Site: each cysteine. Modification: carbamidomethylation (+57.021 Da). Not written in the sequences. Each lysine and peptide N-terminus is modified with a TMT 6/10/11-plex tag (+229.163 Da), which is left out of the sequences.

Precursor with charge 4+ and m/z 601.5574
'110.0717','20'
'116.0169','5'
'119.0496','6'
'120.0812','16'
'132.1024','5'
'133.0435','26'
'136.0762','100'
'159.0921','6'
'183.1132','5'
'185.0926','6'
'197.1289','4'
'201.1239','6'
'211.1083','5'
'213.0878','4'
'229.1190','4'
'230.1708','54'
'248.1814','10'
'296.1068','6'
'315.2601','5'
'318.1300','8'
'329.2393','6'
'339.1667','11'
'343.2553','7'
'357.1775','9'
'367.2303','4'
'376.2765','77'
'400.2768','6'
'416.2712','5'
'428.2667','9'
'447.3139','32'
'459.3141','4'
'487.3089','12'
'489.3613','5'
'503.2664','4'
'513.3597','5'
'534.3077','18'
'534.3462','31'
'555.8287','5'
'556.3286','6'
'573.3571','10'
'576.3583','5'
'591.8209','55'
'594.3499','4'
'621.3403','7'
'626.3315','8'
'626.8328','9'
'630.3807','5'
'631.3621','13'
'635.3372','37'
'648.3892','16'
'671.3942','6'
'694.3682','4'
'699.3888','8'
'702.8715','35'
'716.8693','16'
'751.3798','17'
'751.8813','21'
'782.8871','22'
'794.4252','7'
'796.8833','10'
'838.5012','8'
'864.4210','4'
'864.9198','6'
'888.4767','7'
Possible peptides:
#1 LGLGERPN(deam)DSYCYNSAK: almost certain
PTMs: deamidation on N8; Chemical formula: C98[13C]8H165N25[15N]2O34S; Monoisotopic mass: 2402.1942 Da; Matched intensity: 64%; Bonds covered: 13 of 16; Protein: Mechanosensitive cation channel TMEM63A (Tmem63a, Q91YT8); Precursor neutral mass: 2402.200 Da; Order taken from the database: G4-R6, P7-N8
Peak identities: [(133.0435, "imm(C(cam))"), (136.0762, "imm(Y)"), (185.0926, "PN(deam)-CO internal"), (213.0878, "PN(deam) internal"), (230.1708, "whole tag"), (315.2601, "a1+"), (343.2553, "b1+"), (357.1775, "GLGE internal"), (376.2765, "y1+"), (400.2768, "b2+"), (428.2667, "b6++"), (447.3139, "y2+"), (513.3597, "b3+"), (534.3077, "b8++"), (534.3462, "y3+"), (591.8209, "b9++"), (626.3315, "b10-H2O++"), (626.8328, "b10-H2O++ isotope"), (630.3807, "y4-H2O+"), (631.3621, "y4-NH3+"), (635.3372, "b10++"), (648.3892, "y4+"), (716.8693, "b11++"), (794.4252, "y5-NH3+"), (796.8833, "b12++"), (838.5012, "b6-NH3+")]

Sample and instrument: Species of origin: Mus musculus. The sample: strain: C57BL/6J; material: pancreatic islets.